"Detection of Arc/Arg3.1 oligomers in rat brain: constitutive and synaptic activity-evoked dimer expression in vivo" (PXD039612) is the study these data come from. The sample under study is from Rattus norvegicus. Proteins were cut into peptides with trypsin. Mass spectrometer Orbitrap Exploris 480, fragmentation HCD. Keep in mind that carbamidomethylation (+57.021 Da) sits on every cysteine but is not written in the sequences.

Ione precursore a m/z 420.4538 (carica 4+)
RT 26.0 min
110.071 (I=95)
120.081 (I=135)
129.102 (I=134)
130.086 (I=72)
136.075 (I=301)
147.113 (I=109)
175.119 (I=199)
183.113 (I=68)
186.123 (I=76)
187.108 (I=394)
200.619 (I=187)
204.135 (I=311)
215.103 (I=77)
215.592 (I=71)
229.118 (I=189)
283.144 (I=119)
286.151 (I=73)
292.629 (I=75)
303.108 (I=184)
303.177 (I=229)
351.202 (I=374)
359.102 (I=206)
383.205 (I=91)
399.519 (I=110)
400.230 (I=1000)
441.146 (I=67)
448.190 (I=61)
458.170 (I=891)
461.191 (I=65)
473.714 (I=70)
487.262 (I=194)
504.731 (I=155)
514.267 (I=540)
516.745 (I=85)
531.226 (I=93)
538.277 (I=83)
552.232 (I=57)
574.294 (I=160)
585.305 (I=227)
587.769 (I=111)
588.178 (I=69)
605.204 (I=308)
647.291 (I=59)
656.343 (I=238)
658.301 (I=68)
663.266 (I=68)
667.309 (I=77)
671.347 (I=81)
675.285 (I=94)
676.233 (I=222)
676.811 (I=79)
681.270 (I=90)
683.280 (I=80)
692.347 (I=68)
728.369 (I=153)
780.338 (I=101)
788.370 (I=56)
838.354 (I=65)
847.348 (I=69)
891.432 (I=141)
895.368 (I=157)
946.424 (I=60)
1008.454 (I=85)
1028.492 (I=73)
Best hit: IDVEGHHYGPSSPQR
Confidence: 99%
Other candidates: none
Mods: none | Formula: C72H107N23O24 | Explained intensity: 36% | Bond coverage: 10 of 14 | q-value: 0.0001 | Taxon: Rattus norvegicus | Neutral mass: 1677.786 Da | Residues the ladder does not order: I1-D2, V3-H6
Marked peaks:
| m/z | ion |
|---|---|
| 110.07 | immonium H |
| 136.08 | immonium Y |
| 175.12 | y1 |
| 200.62 | y3^2 |
| 229.12 | b2 |
| 286.15 | y2-17 |
| 303.18 | y2 |
| 383.21 | y3-17 |
| 400.23 | y3 |
| 461.19 | internal-EGHH |
| 487.26 | y4 |
| 504.73 | b9^2 |
| 574.29 | y5 |
| 587.77 | b11-18^2 |
| 667.31 | y12-18^2 |
| 671.35 | y6 |
| 728.37 | y7 |
| 788.37 | b7 |
| 891.43 | y8 |
| 1008.45 | b9 |
| 1028.49 | y9 |